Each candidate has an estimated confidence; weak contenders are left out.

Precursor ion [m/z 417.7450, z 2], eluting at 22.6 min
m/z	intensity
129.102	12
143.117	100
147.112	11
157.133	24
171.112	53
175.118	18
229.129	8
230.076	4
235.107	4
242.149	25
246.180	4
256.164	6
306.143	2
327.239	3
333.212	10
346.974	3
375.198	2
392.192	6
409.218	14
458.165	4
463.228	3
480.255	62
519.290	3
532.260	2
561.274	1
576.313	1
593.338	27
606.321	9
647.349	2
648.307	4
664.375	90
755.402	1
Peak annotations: 143.117 -> a2, 171.112 -> b2, 175.118 -> y1, 229.129 -> y2-NH3, 235.107 -> int(AY), 242.149 -> b3, 256.164 -> int(AIA), 306.143 -> int(AYA), 392.192 -> y3-NH3, 409.218 -> y3, 463.228 -> y4-NH3, 480.255 -> y4, 576.313 -> y5-NH3, 593.338 -> y5, 647.349 -> y6-NH3, 664.375 -> y6
Possible sequences:
* AVAIAYAR | confident
Modifications: none
Formula: C38H63N11O10
Calculated monoisotopic mass: 833.4759 Da
Mass error: -0.6 ppm
Bonds covered: 5 of 7
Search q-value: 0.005
Measured neutral mass: 833.475 Da
Stretches of unproven order: A1-V2, Y6-A7

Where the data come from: Digestion: trypsin. Mass spectrometer: Orbitrap Fusion Lumos. Fragmentation method: HCD.